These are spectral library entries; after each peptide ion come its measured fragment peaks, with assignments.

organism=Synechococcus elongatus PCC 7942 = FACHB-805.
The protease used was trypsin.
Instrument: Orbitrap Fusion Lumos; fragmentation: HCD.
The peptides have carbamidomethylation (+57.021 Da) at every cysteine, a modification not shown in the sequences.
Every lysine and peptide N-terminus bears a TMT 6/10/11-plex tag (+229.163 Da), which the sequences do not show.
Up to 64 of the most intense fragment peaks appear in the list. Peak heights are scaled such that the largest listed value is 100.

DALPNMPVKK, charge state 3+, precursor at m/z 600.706
110.071		17
112.087		9
136.076		17
156.077		22
172.087		12
175.119		14
188.160		9
199.051		12
212.103		15
230.170		100 whole tag
255.145		9
338.703		7
343.254		13
345.198		14 b1
349.244		9
352.198		28
358.230		11
369.225		10
376.276		33 y1
377.239		8
388.240		8 a2
407.254		12
414.292		8
416.234		35 b2
465.331		32 y4++
485.329		8
486.287		10
501.324		12 a3
528.370		8
529.319		63 b3
530.851		8 y5++
539.339		28
549.863		7
572.332		20
635.895		7
636.400		47 y7++
659.449		7
676.392		7
683.429		9
732.423		21
733.532		11 y2
740.413		19 b5
752.439		7
772.532		10
782.496		7
785.974		15
790.440		7
813.487		9
820.990		9
821.491		50
821.993		79
831.492		26
871.452		11 b6
929.653		27 y4
1040.527		7
1041.597		23
1042.587		33
1043.604		11
1044.615		16
1045.585		12
1113.665		12
1114.670		14
1271.787		12 y7
1485.856		11
Probability: 99%

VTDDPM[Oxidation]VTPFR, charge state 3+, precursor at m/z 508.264
110.071		6
112.087		3 imm(R-NH3)
115.087		3
116.071		3
120.081		12 imm(F)
136.076		5
153.102		6
158.093		4 y1-NH3
171.113		3
173.129		3 int(VT-CO)
175.119		21 y1
181.097		9
201.124		3 int(VT)
210.124		4 y3++
217.134		4 int(PF-CO)
230.170		11 whole tag
245.096		9 int(PM[Oxidation])
245.129		3 int(PF)
288.120		3
301.244		5 a1
305.161		3 y2-NH3
322.187		3 y2
329.239		9 b1
356.197		2
379.200		5
400.226		7 y7-CH4SO++
402.214		14 y3-NH3
411.713		2
416.182		3
419.240		36 y3
430.287		6 b2
432.226		6 y7++
456.256		6
458.235		3
476.262		8
486.931		5 parent-CH4SO+++
487.266		6 parent-CH4SO+++ M+1
494.281		2
503.262		3 y4-NH3
520.288		28 y4
545.313		20 b3
562.341		3
572.352		3
575.330		3
588.355		8
600.355		3
601.346		3 y5-H2O
619.356		32 y5
623.323		7
629.340		6
642.330		6 b4-H2O
659.336		4
660.340		100 b4
675.369		3
694.360		6
702.393		14 y6-CH4SO
730.389		3
757.395		4 b5
766.390		7 y6
840.431		3 b6-CH4SO
858.389		2
859.397		7
861.406		3
904.429		4 b6
Probability: 99%

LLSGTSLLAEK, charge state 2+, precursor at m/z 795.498
112.087		2
158.136		2
173.150		6
175.156		2
176.160		7
186.153		3
188.160		5
229.166		4
230.171		100 whole tag
301.208		4
315.260		26 a1
329.239		1
330.271		3
342.252		2
342.271		3
343.255		55 b1
376.276		30 y1
414.291		4
428.216		2
428.344		7 a2
446.224		2
456.339		29 b2
473.329		16
485.328		3
505.319		17 y2
515.376		3 a3
543.371		15 b3
556.365		3
559.308		2
576.356		26 y3
600.392		8 b4
627.403		3
673.446		4 a5
689.440		16 y4
701.440		10 b5
740.491		2
760.476		2 a6
764.481		3
770.461		3 b6-H2O
773.486		4
780.492		2
786.493		11 parent-H2O++
788.472		16 b6
802.524		8 y5
873.560		4 a7
883.546		4 b7-H2O
889.557		10 y6
901.556		16 b7
986.639		2 a8
990.603		5 y7
1014.640		18 b8
1047.627		11 y8
1085.677		10 b9
1116.634		3
1134.657		22 y9
1214.720		9 b10
1232.733		3
1247.742		20 y10
1360.827		8
1414.855		4
1417.860		3
1431.863		12
1432.863		40
1435.873		30
Probability: 99%

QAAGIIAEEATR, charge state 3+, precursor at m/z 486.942
110.071		11
112.087		2 imm(R-NH3)
115.086		2
116.071		2
136.076		2
143.118		3
157.134		5 int(IA-CO)
158.093		5 y1-NH3
173.092		9 int(AT)
175.119		16 y1
185.129		5 int(IA)
201.087		9 int(AE)
230.171		5 whole tag
241.082		1 int(EE-H2O)
241.130		2
250.656		3
258.156		7 y2-H2O
259.093		3 int(EE)
259.140		7 y2-NH3
276.167		5 y2
284.124		1
301.207		1
306.646		3
307.148		3
312.119		1 int(AEE-H2O)
312.166		2
329.193		1 y3-H2O
330.129		5 int(AEE)
330.178		3 y3-NH3
330.234		3 a1
347.168		2
347.204		16 y3
358.229		11 b1
400.276		2
401.169		2 int(AEEA)
401.270		2 a2
429.266		16 b2
458.236		4 y4-H2O
472.310		2 a3
475.226		4
476.248		18 y4
500.304		16 b3
529.326		4 a4
556.321		4
557.325		100 b4
587.278		4 y5-H2O
605.289		29 y5
612.284		5
613.288		5
616.351		6
642.414		22 a5
658.315		4 y6-H2O
669.406		2
670.409		55 b5
676.326		58 y6
702.442		1
726.373		2
729.432		2
730.439		3
783.493		6 b6
789.410		18 y7
843.526		2
844.525		2
854.528		1 b7
Probability: 99%